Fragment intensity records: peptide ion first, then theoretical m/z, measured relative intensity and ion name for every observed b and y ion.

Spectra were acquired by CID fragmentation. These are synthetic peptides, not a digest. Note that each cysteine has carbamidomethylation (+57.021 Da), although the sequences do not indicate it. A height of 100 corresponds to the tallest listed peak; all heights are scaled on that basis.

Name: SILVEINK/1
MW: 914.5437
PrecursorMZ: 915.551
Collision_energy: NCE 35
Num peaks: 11
261.1557 9 y2
314.2074 37 b3
374.2398 63 y3
413.2758 33 b4
503.2824 73 y4
542.3184 100 b5
602.3508 60 y5
655.4025 36 b6
715.4349 64 y6
769.4454 17 b7
828.5189 3 y7

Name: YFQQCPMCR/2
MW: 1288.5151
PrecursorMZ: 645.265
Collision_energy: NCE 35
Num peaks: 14
311.1390 15 b2
335.1496 9 y2
362.1404 2 y5^2
439.1976 13 b3
466.1901 4 y3
490.1990 35 y7^2
563.2429 100 y4
567.2562 18 b4
723.2735 58 y5
727.2868 31 b5
851.3321 49 y6
955.3801 5 b7
979.3906 29 y7
1115.4108 5 b8

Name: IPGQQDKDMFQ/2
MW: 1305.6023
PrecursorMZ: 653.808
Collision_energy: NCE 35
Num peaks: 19
294.1448 9 y2
396.2242 2 b4
425.1853 2 y3
507.2397 3 b9^2
524.2827 10 b5
540.2123 2 y4
548.7401 2 y9^2
580.7739 18 b10^2
597.2664 100 y10^2
639.3097 6 b6
668.3073 6 y5
767.4046 6 b7
783.3342 6 y6
882.4316 6 b8
911.3928 6 y7
1013.4720 18 b9
1096.4728 11 y9
1160.5405 32 b10
1193.5255 2 y10

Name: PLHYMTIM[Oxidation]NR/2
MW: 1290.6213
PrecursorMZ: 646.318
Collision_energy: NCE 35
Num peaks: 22
211.1441 2 b2
289.1619 3 y2
348.2030 11 b3
372.1809 1 b6^2
391.1884 2 y6^2
428.7229 2 b7^2
436.1973 6 y3
472.7201 1 y7^2
511.2664 14 b4
541.2495 100 y8^2
549.2814 8 y4
559.2621 3 b9^2
597.7916 11 y9^2
650.3290 2 y5
743.3545 7 b6
781.3695 29 y6
856.4386 3 b7
944.4329 42 y7
1003.4740 3 b8
1081.4917 7 y8
1117.5168 4 b9
1194.5758 2 y9

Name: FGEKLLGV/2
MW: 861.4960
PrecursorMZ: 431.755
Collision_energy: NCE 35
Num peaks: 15
175.1077 44 y2
205.0972 26 b2
231.6210 1 b4^2
288.1918 16 y3
334.1397 10 b3
344.7050 3 b6^2
373.2158 7 b7^2
401.2758 4 y4
462.2347 7 b4
529.3708 22 y5
575.3188 18 b5
658.4134 43 y6
688.4028 100 b6
715.4349 42 y7
745.4243 41 b7